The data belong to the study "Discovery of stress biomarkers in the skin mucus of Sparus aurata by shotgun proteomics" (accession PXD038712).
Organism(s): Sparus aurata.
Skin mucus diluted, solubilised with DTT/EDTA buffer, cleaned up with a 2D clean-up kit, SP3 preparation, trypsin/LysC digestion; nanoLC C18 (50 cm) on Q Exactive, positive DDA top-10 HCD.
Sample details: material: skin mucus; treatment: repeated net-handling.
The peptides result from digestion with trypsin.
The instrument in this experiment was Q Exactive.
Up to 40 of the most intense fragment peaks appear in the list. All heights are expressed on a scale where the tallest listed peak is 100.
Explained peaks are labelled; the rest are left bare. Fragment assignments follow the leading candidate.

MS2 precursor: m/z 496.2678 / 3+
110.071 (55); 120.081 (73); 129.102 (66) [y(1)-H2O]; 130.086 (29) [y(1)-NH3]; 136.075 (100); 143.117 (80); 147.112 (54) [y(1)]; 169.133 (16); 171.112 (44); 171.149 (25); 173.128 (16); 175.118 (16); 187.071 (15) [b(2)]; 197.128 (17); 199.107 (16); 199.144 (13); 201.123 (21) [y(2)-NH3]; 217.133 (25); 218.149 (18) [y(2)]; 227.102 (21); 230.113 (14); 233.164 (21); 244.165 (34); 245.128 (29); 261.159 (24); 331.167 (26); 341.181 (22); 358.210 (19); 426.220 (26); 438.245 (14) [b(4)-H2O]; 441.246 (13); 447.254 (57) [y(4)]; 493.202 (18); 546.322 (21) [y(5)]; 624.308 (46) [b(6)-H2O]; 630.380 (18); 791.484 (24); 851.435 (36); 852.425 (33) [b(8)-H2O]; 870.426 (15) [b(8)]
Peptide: EGLRGELDAVTQAK (probable)
Chemical formula: C62H107N19O23; Share of listed intensity explained: 32%; Organism: Sparus aurata; Precursor neutral mass: 1485.782 Da